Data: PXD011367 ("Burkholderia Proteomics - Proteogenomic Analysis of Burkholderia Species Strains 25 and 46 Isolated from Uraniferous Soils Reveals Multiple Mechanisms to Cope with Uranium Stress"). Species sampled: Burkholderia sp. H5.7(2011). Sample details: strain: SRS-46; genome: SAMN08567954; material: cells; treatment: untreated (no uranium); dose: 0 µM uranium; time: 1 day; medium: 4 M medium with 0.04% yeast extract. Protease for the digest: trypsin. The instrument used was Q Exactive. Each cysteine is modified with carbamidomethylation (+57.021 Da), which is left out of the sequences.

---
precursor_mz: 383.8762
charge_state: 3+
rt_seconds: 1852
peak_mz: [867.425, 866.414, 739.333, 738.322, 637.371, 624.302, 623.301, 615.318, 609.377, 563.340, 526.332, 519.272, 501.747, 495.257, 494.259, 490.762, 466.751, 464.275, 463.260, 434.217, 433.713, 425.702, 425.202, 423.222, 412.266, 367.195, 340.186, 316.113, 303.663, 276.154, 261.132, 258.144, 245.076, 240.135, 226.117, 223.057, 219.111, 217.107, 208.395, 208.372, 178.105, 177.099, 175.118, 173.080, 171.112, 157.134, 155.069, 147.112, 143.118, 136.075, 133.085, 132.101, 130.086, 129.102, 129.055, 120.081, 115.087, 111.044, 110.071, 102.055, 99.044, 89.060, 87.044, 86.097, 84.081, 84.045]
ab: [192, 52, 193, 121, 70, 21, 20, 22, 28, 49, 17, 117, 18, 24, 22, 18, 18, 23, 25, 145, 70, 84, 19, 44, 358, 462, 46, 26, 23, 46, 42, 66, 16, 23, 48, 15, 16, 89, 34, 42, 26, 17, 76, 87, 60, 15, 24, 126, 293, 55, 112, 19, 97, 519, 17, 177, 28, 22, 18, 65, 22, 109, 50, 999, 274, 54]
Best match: LGIKDEAFEK (prob. 99%)
Modified residues: none; Monoisotopic mass: 1148.6077 Da; Error: -0.8 ppm; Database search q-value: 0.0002; Order not shown by the fragments: L1-G2
Interpreted peaks: {"84.045": "imm E-H2O", "84.081": "imm K-NH3", "86.097": "imm L/I", "102.055": "imm E", "120.081": "imm F", "129.102": "y1-H2O", "130.086": "y1-NH3", "143.118": "a2", "147.112": "y1", "171.112": "b2", "258.144": "y2-H2O", "276.154": "y2", "316.113": "DEA internal", "423.222": "y3", "425.202": "y7-NH3++", "433.713": "y7++", "494.259": "y4", "623.301": "y5", "738.322": "y6", "866.414": "y7"}